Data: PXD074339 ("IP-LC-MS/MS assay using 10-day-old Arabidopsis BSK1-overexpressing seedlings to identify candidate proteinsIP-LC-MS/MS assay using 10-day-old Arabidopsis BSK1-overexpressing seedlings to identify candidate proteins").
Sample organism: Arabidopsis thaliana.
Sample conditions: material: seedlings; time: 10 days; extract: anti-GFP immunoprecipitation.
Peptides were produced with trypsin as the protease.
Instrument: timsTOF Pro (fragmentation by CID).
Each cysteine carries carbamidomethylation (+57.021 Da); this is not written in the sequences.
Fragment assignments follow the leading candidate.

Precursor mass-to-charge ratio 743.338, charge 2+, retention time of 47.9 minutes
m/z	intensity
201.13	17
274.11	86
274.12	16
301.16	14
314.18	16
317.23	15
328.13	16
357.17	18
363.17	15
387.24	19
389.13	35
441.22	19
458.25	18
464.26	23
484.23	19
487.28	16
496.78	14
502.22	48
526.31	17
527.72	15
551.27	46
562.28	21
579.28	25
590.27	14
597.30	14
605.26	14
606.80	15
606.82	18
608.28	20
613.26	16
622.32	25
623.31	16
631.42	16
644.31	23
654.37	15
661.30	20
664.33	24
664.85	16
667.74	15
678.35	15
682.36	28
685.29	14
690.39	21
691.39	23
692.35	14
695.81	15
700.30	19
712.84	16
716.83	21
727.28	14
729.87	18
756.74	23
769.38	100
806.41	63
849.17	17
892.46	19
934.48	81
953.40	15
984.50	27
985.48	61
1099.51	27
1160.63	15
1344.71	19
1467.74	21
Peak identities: 769.38 -> y6, 274.11 -> b3, 502.22 -> b5, 551.27 -> y4, 1099.51 -> y9, 622.32 -> y5, 484.23 -> y8-NH3++, 606.80 -> y10++, 363.17 -> int(SQF)
Best hit: SADLDSQFACMLK
How sure: 99%
PTMs: only the fixed ones
Molecular formula: C62H100N16O22S2
Bond coverage: 6 of 12
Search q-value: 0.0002
Order not shown by the fragments: S1-D3, S6-Q7, C10-K13